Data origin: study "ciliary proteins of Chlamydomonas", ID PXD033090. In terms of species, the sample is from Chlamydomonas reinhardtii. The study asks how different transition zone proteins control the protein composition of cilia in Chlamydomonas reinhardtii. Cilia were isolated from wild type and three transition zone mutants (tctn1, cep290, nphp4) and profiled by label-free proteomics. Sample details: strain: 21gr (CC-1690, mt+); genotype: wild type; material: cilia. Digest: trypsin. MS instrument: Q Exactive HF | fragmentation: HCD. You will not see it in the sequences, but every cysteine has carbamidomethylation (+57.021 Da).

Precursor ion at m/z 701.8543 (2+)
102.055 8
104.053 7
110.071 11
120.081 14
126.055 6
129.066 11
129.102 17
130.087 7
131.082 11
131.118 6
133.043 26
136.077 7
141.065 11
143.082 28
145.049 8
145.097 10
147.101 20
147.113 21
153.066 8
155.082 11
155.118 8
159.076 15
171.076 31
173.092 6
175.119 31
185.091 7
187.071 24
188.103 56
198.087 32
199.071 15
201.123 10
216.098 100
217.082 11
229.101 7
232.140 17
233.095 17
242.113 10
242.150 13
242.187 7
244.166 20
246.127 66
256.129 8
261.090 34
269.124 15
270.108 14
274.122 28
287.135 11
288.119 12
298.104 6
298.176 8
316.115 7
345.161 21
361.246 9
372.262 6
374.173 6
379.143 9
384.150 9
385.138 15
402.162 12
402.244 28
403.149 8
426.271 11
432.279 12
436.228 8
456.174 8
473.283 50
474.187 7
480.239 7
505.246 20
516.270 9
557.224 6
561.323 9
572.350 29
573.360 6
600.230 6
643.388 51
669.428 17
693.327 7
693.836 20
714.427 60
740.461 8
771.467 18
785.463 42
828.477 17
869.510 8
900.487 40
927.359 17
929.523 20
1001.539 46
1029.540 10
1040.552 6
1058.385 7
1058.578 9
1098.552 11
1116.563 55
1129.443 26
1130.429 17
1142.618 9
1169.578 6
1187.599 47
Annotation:
| m/z | ion |
|---|---|
| 129.066 | int AG |
| 143.082 | int AA |
| 145.097 | int TA-CO |
| 155.082 | int TA-H2O |
| 159.076 | int AD-CO |
| 173.092 | int TA |
| 175.119 | y(1) |
| 187.071 | int AD |
| 188.103 | a(2) |
| 198.087 | b(2)-H2O |
| 199.071 | b(2)-NH3 |
| 216.098 | b(2) |
| 217.082 | int DT |
| 232.140 | y(2) |
| 242.150 | int AAV |
| 269.124 | b(3)-H2O |
| 270.108 | b(3)-NH3 |
| 287.135 | b(3) |
| 288.119 | int TAD |
| 384.150 | b(4)-H2O |
| 385.138 | b(4)-NH3 |
| 402.162 | b(4) |
| 402.244 | y(4) |
| 403.149 | int ADTD |
| 473.283 | y(5) |
| 572.350 | y(6) |
| 600.230 | b(6)-H2O |
| 643.388 | y(7) |
| 714.427 | y(8) |
| 785.463 | y(9) |
| 900.487 | y(10) |
| 1001.539 | y(11) |
| 1098.552 | y(12)-H2O |
| 1116.563 | y(12) |
| 1187.599 | y(13) |
Putative peptide: NTADTDAAAVAGLGR (near certain, 99%)
PTMs: none
Elemental formula: C56H95N19O23
Precursor error: +6.6 ppm
Share of listed intensity explained: 53%
Taxon: Chlamydomonas reinhardtii
Neutral mass: 1401.694 Da